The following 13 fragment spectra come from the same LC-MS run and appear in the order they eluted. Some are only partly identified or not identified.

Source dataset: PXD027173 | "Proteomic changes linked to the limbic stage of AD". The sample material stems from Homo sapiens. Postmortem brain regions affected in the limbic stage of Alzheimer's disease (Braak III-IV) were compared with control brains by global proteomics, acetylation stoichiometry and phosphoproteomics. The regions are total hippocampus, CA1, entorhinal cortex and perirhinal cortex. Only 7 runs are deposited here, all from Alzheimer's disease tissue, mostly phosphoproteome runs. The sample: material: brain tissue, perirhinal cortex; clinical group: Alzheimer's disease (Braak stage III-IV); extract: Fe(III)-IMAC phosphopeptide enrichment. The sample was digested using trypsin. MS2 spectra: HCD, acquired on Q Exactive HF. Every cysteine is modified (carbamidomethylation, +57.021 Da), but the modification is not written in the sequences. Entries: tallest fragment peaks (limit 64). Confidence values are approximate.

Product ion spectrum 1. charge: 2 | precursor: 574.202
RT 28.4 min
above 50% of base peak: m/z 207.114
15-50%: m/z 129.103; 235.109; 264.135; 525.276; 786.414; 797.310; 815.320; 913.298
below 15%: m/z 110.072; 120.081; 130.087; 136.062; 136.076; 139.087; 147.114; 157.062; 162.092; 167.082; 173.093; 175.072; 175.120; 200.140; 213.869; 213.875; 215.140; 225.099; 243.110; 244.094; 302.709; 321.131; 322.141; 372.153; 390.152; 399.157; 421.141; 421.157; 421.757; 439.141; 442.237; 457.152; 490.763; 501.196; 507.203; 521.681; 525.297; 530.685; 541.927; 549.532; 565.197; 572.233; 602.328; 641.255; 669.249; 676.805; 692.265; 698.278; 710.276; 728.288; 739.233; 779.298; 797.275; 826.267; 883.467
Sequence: SFSSS[+79.9663]AEEHS
Match probability: 98%
Protein's organism: Homo sapiens
Precursor neutral mass: 1146.389 Da
Explained peaks: 243.110: y2; 372.153: y3; 501.196: y4; 572.233: y5; 739.233: y6; 826.267: y7; 913.298: y8; 457.152: y8(2+); 530.685: y9(2+); 235.109: b2; 322.141: b3; 521.681: b9(2+); 225.099: y2-H2O; 641.255: y6-H3PO4; 321.131: y6-H3PO4(2+); 728.288: y7-H3PO4; 815.320: y8-H3PO4; 207.114: a2; 565.197: precursor-H2O(2+); 157.062: internal SS-H2O; 175.072: internal SS; 110.072: H immonium; 120.081: F immonium

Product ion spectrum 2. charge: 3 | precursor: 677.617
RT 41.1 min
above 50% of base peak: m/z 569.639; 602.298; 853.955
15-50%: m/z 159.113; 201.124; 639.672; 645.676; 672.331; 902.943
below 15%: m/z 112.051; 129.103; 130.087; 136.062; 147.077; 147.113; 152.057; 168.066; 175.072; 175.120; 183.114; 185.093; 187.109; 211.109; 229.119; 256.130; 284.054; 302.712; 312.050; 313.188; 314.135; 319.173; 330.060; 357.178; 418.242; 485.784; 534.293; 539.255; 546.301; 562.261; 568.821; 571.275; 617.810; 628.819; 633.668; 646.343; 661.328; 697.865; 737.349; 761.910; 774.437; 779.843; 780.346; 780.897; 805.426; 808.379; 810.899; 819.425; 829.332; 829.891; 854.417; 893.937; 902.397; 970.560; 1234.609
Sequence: SVSTPSEAGSQDS[+79.9663]GDGAVGSR
Match probability: 80%
Next best: SVSTPSEAGS[+79.9663]QDSGDGAVGSR, probability 5%
The site of the modification is ambiguous.
Protein's organism: Homo sapiens
Precursor neutral mass: 2029.829 Da
Explained peaks for the first candidate: 175.120: y1; 319.173: y3; 418.242: y4; 546.301: y6; 661.328: y7; 187.109: b2; 902.397: y10-H3PO4; 779.843: y17-H3PO4(2+); 256.130: b3-H2O; 357.178: b4-H2O; 159.113: a2; 780.346: y17-H3PO4(2+) isotope

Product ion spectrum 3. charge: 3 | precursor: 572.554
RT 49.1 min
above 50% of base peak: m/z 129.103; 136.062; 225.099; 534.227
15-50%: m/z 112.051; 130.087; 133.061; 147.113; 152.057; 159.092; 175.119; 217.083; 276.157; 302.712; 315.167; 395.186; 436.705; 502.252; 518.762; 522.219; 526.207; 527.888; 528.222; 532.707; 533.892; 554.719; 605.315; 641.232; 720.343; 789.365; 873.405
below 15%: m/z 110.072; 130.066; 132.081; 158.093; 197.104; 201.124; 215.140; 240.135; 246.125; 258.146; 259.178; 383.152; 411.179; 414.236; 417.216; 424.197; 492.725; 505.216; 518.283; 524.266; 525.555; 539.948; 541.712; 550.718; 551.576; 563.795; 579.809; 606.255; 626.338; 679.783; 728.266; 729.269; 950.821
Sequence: SHWDDSTS[+79.9663]DSELEK
Match probability: 95%
Protein's organism: Homo sapiens
Precursor neutral mass: 1714.640 Da
Explained peaks: 147.113: y1; 276.157: y2; 518.283: y4; 605.315: y5; 720.343: y6; 225.099: b2; 411.179: b3; 526.207: b4; 641.232: b5; 728.266: b6; 129.103: y1-H2O; 130.087: y1-NH3; 258.146: y2-H2O; 130.066: y2-NH3(2+); 789.365: y7-H3PO4; 395.186: y7-H3PO4(2+); 197.104: a2; 110.072: H immonium; 159.092: W immonium

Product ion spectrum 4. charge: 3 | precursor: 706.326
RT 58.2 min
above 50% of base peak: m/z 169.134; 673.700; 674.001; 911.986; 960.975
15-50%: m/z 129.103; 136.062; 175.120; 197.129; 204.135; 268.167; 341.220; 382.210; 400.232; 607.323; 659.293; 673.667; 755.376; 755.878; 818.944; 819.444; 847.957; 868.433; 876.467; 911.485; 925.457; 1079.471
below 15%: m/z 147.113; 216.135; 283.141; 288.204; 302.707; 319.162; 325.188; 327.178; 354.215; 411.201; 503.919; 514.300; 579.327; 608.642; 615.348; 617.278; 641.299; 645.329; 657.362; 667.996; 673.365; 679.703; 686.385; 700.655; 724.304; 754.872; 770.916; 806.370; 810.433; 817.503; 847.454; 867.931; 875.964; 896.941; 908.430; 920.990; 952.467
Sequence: RTS[+79.9663]LGEVSKGDTMENLDGK
Match probability: 50%
Next best: RT[+79.9663]SLGEVSKGDTMENLDGK, probability 20%; RTSLGEVS[+79.9663]KGDTMENLDGK, probability 20%
The site of the modification is ambiguous.
Protein's organism: Homo sapiens
Precursor neutral mass: 2115.956 Da
Explained peaks for the first candidate: 147.113: y1; 204.135: y2; 319.162: y3; 806.370: y7; 1079.471: y10; 724.304: b6; 129.103: y1-H2O; 327.178: b3-H3PO4; 908.430: b17-H3PO4(2+); 673.667: precursor-H3PO4(3+); 700.655: precursor-NH3(3+); 674.001: precursor-H3PO4(3+) isotope

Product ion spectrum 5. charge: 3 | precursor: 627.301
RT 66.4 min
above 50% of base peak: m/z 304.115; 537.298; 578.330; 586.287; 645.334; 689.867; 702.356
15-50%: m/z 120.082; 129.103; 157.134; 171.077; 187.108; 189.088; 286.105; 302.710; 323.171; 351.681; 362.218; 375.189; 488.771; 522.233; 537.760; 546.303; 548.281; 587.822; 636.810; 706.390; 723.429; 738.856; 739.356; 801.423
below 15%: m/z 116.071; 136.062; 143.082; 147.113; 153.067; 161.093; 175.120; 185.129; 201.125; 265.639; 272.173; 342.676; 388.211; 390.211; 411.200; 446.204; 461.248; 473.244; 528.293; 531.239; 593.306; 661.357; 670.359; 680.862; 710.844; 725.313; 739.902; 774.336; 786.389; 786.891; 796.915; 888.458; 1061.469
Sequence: IGPQQS[+79.9663]ISTSVGPSASQR
Match probability: 60%
Next best: IGPQQSIS[+79.9663]TSVGPSASQR, probability 25%; STDVGFTPPS[+79.9663]SPPTRPR isolated at M+1, probability 10%
Protein's organism: Homo sapiens
Precursor neutral mass: 1878.881 Da
Explained peaks for the first candidate: 175.120: y1; 390.211: y3; 461.248: y4; 548.281: y5; 645.334: y6; 323.171: y6(2+); 702.356: y7; 351.681: y7(2+); 801.423: y8; 888.458: y9; 265.639: y5-H2O(2+); 342.676: y7-H2O(2+); 593.306: b6-H3PO4; 706.390: b7-H3PO4; 1061.469: b10-H2O; 375.189: internal STSV; 411.200: internal GPQQ

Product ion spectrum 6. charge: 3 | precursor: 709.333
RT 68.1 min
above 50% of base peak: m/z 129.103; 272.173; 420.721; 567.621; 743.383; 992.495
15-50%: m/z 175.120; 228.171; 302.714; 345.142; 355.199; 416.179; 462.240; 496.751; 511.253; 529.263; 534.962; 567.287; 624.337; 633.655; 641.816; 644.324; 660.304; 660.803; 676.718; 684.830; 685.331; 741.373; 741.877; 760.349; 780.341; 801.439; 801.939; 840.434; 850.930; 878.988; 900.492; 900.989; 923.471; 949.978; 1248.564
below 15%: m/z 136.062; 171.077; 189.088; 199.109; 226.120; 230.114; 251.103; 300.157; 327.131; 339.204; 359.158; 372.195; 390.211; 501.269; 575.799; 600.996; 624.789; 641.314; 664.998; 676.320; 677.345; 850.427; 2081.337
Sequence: AGTDALLSTSTST[+79.9663]PPQQNTR
Match probability: 80%
Precursor neutral mass: 2124.977 Da
Explained peaks: 175.120: y1; 390.211: y3; 743.383: y6; 372.195: y6(2+); 840.434: y7; 420.721: y7(2+); 230.114: b3; 345.142: b4; 416.179: b5; 529.263: b6; 923.471: y8-H3PO4; 462.240: y8-H3PO4(2+); 327.131: b4-H2O; 511.253: b6-H2O; 624.337: b7-H2O; 501.269: a6; 300.157: internal DAL

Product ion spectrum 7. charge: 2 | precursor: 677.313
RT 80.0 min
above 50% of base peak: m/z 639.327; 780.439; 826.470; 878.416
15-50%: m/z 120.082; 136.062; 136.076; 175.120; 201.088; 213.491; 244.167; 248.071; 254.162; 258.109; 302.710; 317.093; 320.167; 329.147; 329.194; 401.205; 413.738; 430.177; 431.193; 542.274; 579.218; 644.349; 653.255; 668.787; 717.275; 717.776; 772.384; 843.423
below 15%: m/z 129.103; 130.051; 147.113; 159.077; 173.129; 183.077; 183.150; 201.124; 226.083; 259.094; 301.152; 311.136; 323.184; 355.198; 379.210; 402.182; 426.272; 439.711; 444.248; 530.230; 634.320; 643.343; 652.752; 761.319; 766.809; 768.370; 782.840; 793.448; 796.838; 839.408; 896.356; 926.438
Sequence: GAEAFPATLS[+79.9663]PGR
Match probability: 75%
Next best: GAEAFPAT[+79.9663]LSPGR, probability 15%
The site of the modification is ambiguous.
Protein's organism: Homo sapiens
Precursor neutral mass: 1352.611 Da
Explained peaks for the first candidate: 175.120: y1; 329.194: y3; 878.416: y8; 439.711: y8(2+); 258.109: b3; 329.147: b4; 780.439: y8-H3PO4; 311.136: b4-H2O; 301.152: a4; 120.082: F immonium

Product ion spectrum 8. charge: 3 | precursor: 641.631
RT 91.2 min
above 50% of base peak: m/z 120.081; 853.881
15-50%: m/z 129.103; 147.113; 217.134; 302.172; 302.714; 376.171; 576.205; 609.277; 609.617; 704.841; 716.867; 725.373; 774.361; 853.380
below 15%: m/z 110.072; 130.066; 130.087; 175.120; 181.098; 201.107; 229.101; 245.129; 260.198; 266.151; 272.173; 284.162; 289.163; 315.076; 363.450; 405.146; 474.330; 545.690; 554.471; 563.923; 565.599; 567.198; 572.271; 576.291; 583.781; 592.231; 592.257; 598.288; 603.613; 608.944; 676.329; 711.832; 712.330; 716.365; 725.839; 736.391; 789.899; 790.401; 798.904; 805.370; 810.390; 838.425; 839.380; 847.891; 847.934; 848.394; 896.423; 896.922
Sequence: MPFPVNHGAS[+79.9663]SEDTLLK
Match probability: 55%
Next best: MPFPVNHGASS[+79.9663]EDTLLK, probability 35%
The site of the modification is ambiguous.
Protein's organism: Homo sapiens
Precursor neutral mass: 1921.871 Da
Explained peaks for the first candidate: 147.113: y1; 260.198: y2; 474.330: y4; 725.839: y13(2+); 774.361: y14(2+); 847.891: y15(2+); 565.599: y15(3+); 896.423: y16(2+); 229.101: b2; 376.171: b3; 129.103: y1-H2O; 130.087: y1-NH3; 725.373: y14-H3PO4(2+); 798.904: y15-H3PO4(2+); 839.380: y15-NH3(2+); 201.107: a2; 576.291: internal PVNHGA; 110.072: H immonium; 120.081: F immonium; 896.922: y16(2+) isotope

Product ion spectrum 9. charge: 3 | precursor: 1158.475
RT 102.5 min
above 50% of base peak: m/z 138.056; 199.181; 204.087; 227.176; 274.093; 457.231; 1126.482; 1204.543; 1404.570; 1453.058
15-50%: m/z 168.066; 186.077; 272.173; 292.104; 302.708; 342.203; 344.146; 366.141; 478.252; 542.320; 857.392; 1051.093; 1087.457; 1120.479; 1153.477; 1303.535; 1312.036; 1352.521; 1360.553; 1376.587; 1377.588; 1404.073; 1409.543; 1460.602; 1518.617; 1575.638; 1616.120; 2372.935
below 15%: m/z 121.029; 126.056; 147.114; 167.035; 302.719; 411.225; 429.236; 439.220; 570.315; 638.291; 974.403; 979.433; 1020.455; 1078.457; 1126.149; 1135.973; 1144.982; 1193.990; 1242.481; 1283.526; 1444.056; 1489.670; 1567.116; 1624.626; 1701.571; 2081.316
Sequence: LLDDIS[+79.9663]NGYDDSEDGGHTLGDPSYSYETTEK
Match probability: 75%
Next best: LLDDISNGY[+79.9663]DDSEDGGHTLGDPSYSYETTEK, probability 5%
The site of the modification is ambiguous.
Protein's organism: Homo sapiens
Precursor neutral mass: 3472.403 Da
Explained peaks for the first candidate: 147.114: y1; 478.252: y4; 857.392: y7; 1020.455: y8; 1204.543: y10; 1376.587: y12; 1489.670: y13; 1283.526: y23(2+); 1312.036: y24(2+); 227.176: b2; 342.203: b3; 457.231: b4; 570.315: b5; 1078.457: y20-NH3(2+); 1135.973: y21-NH3(2+); 1360.553: y25-NH3(2+); 1444.056: y26-NH3(2+); 439.220: b4-H2O; 199.181: a2; 429.236: a4; 542.320: a5; 344.146: internal LDD; 1377.588: y12 isotope

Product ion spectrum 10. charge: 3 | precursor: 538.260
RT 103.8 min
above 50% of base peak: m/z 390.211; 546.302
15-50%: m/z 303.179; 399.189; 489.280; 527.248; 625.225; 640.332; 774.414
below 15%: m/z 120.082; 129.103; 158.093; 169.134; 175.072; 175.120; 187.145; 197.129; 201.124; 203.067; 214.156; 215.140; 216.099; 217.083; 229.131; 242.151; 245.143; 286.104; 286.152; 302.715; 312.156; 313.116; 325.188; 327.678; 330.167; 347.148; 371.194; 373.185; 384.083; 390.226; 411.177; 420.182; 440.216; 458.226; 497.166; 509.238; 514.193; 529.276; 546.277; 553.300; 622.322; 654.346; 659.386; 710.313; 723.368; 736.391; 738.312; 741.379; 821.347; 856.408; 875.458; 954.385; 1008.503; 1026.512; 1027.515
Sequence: SDT[+79.9663]LQITDLGVSGAR
Match probability: 75%
Next best: S[+79.9663]DTLQITDLGVSGAR, probability 25%
The site of the modification is ambiguous.
Protein's organism: Homo sapiens
Precursor neutral mass: 1611.758 Da
Explained peaks for the first candidate: 175.120: y1; 303.179: y3; 390.211: y4; 489.280: y5; 245.143: y5(2+); 546.302: y6; 659.386: y7; 774.414: y8; 875.458: y9; 203.067: b2; 384.083: b3; 497.166: b4; 625.225: b5; 738.312: b6; 954.385: b8; 158.093: y1-NH3; 229.131: y2-NH3; 286.152: y3-NH3; 373.185: y4-NH3; 529.276: y6-NH3; 286.104: b3-H3PO4; 399.189: b4-H3PO4; 527.248: b5-H3PO4; 640.332: b6-H3PO4; 741.379: b7-H3PO4; 821.347: b7-H2O; 856.408: b8-H3PO4; 1026.512: b10-H3PO4; 175.072: a2; 710.313: a6; 187.145: internal IT-CO; 197.129: internal IT-H2O; 214.156: internal LQ-CO; 215.140: internal IT; 216.099: internal SGA; 217.083: internal TD; 242.151: internal LQ; 312.156: internal ITD-H2O; 330.167: internal ITD; 458.226: internal QITD; 1027.515: b10-H3PO4 isotope

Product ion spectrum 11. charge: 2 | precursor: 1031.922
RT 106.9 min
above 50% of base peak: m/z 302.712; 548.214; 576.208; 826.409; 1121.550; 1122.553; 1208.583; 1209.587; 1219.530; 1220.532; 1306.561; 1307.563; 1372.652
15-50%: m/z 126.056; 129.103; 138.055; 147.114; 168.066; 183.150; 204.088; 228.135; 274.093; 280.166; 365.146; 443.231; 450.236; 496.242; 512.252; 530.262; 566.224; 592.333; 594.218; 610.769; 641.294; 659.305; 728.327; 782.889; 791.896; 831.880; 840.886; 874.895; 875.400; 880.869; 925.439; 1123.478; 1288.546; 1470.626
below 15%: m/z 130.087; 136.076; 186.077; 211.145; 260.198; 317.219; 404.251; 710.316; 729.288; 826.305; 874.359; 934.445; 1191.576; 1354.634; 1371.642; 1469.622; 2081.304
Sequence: ESS[+79.9663]PLYSPTFS[+79.9663]DSTSAVK
Match probability: 85%
Protein's organism: Homo sapiens
Precursor neutral mass: 2061.829 Da
Explained peaks: 147.114: y1; 317.219: y3; 404.251: y4; 592.333: y6; 874.359: y8; 1219.530: y11; 1306.561: y12; 1469.622: y13; 594.218: b5; 129.103: y1-H2O; 130.087: y1-NH3; 1121.550: y11-H3PO4; 1208.583: y12-H3PO4; 1288.546: y12-H2O; 1371.642: y13-H3PO4; 874.895: y16-H3PO4(2+); 496.242: b5-H3PO4; 576.208: b5-H2O; 659.305: b6-H3PO4; 826.305: b7-H2O; 566.224: a5; 136.076: Y immonium; 875.400: y16-H3PO4(2+) isotope; 1220.532: y11 isotope; 1307.563: y12 isotope

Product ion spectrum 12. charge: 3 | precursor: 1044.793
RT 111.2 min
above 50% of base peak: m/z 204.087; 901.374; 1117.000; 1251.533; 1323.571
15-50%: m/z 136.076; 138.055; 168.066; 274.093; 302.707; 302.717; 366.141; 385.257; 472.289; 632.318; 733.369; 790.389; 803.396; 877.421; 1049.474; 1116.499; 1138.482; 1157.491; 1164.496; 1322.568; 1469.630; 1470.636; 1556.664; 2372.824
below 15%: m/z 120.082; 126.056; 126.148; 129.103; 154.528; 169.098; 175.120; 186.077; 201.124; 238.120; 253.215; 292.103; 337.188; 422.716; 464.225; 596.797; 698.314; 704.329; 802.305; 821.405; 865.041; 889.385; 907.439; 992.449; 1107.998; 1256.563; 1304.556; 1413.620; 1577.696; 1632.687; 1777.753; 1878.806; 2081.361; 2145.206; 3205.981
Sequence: KYS[+79.9663]DVEVPASVTGYSFASDGDSGTCSPLR
Match probability: 99%
Protein's organism: Homo sapiens
Precursor neutral mass: 3131.357 Da
Explained peaks: 175.120: y1; 385.257: y3; 472.289: y4; 632.318: y5; 733.369: y6; 790.389: y7; 877.421: y8; 992.449: y9; 1049.474: y10; 1164.496: y11; 1251.533: y12; 1322.568: y13; 1469.630: y14; 1556.664: y15; 1116.499: y22(2+); 802.305: b6; 901.374: b7; 1413.620: b13; 1304.556: y13-H2O; 1107.998: y22-NH3(2+); 704.329: b6-H3PO4; 803.396: b7-H3PO4; 1138.482: b10-H2O; 698.314: b13-H2O(2+); 1470.636: b28-H2O(2+); 169.098: internal PA; 201.124: internal VT; 120.082: F immonium; 136.076: Y immonium; 1117.000: y22(2+) isotope; 1323.571: y13 isotope

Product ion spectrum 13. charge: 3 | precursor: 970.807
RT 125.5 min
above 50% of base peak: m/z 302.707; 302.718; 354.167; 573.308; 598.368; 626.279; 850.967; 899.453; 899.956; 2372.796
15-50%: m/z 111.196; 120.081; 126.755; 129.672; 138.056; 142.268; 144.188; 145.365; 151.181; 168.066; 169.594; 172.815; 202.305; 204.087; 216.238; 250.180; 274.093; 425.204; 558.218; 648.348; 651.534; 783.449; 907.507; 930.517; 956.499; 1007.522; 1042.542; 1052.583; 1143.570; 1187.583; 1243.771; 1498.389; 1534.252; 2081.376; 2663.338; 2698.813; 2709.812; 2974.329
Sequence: [-17.0265]-QELANSSDATLPDRPLS[+79.9663]PPLTAPPTMK
Match probability: 60%
Precursor neutral mass: 2909.399 Da
Explained peaks: 573.308: y5; 1052.583: y10; 899.453: y16(2+); 354.167: b3; 425.204: b4; 626.279: b6; 899.956: y16(2+) isotope